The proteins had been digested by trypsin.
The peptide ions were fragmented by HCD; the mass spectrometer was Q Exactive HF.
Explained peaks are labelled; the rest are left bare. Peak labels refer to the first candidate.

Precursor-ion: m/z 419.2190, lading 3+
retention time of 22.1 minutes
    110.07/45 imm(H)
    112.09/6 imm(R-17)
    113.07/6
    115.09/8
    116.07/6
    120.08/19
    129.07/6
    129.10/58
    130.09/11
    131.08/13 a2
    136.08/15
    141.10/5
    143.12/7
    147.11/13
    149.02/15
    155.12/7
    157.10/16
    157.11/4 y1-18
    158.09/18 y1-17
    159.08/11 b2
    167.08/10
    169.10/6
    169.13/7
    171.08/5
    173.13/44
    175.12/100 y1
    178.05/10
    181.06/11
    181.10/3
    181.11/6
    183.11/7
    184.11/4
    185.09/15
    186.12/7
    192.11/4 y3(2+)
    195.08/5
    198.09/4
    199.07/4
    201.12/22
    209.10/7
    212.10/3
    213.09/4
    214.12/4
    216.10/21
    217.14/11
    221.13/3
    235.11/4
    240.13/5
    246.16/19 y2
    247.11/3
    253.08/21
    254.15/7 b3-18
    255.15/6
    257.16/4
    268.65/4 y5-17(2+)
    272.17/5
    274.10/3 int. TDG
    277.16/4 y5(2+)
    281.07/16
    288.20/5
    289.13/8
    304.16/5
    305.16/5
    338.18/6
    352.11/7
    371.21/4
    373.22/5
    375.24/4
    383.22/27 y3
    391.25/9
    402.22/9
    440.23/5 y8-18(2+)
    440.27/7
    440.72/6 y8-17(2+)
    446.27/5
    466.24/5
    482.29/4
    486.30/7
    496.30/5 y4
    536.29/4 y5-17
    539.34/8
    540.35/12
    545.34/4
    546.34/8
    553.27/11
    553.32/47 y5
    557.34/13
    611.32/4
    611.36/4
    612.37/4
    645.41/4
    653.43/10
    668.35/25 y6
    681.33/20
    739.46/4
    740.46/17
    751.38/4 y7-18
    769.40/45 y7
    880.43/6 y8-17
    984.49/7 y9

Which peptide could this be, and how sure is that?
  ASLSQTDGLHAR: 99%

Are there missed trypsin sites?
No, none.

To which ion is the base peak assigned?
The peak at m/z 175.12 is y1: the last residue (R), charge 1+.

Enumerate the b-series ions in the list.
b2.